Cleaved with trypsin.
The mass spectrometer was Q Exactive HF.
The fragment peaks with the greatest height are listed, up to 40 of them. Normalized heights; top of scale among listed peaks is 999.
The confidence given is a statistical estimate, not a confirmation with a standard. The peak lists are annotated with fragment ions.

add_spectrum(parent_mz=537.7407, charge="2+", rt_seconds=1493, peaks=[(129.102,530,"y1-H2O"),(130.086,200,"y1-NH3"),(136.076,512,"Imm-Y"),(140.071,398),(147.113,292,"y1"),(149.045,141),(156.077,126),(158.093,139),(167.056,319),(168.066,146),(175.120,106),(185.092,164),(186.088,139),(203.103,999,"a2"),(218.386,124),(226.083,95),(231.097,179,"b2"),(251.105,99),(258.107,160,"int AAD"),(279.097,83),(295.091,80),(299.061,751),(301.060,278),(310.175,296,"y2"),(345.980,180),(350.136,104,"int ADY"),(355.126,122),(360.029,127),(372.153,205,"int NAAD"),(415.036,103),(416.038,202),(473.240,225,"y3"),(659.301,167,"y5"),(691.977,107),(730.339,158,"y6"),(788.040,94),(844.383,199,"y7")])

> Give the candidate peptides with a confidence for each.
TENAADYYK
Confidence: secure
Next best: n/a